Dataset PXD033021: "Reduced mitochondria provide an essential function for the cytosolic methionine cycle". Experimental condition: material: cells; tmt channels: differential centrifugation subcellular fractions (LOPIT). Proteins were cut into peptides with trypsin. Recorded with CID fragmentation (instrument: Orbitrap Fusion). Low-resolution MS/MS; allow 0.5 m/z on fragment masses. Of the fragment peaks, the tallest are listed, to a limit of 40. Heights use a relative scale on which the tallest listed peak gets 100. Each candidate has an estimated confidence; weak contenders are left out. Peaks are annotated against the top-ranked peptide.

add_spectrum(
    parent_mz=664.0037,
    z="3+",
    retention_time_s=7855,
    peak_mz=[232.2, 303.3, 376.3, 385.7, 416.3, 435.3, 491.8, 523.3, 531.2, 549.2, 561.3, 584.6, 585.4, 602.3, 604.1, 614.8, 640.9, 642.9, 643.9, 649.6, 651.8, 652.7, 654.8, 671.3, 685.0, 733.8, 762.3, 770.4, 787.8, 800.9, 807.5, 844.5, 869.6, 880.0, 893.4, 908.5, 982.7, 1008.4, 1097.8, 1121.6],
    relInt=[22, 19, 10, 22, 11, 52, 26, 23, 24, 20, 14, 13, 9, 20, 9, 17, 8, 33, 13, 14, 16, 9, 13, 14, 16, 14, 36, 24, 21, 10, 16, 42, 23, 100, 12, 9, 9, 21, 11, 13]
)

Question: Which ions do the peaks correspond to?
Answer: 880.0 [b_14^2+] | 435.3 [b_6^2+] | 844.5 [b_13^2+] | 762.3 [y_7] | 531.2 [y_5] | 770.4 [b_5] | 869.6 [b_6] | 232.2 [y_2] | 787.8 [b_12^2+] | 1008.4 [y_9] | 549.2 [b_8^2+] | 602.3 [y_6] | 614.8 [b_9^2+] | 671.3 [b_4] | 561.3 [y_10^2+] | 893.4 [y_8] | 416.3 [y_4] | 908.5 [b_15^2+] | 982.7 [b_7]

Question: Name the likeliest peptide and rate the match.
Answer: [TMT6plex]-TPDQVVLDMC[Carbamidomethyl]ADLAGR
How sure: confident

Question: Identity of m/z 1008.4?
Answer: Assignment for m/z 1008.4: y_9, i.e. the last 9 residues (DMCADLAGR), charge 1+.

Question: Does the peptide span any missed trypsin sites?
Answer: No site was missed.